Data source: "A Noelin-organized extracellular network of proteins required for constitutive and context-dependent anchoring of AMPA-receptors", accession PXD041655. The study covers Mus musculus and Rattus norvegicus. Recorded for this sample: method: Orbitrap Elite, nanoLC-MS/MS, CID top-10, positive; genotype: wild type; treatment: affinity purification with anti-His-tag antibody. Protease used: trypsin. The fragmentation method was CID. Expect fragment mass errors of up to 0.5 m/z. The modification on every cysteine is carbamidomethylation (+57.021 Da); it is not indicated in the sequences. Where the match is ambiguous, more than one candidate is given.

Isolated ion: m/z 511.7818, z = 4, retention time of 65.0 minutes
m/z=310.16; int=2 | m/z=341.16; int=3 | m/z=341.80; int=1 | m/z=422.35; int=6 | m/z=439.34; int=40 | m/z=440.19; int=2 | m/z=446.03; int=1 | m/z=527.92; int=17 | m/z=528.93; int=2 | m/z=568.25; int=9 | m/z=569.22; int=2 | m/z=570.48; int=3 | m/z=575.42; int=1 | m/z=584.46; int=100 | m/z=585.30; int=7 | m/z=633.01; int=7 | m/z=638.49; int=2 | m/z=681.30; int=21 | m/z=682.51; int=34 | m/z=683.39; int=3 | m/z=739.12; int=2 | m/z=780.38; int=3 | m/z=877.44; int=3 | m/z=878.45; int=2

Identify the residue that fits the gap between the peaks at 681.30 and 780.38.
Gap: 99.08 | Match: valine (V) | Residue mass: 99.07

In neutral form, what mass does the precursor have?
2043.098 Da; that is (m/z − 1.00728) times 4.

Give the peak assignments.
310.16 y2, 341.16 y5²⁺, 439.34 y3 or y7²⁺, 527.92 b9²⁺, 568.25 y4, 569.22 y4 iso1, 584.46 b10²⁺, 633.01 b11²⁺, 681.30 y5, 682.51 b12²⁺, 739.12 b13²⁺, 780.38 y6, 877.44 y7, 878.45 y7 iso1

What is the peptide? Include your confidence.
AKMDELRPLIPVLEEYK, very high, 99%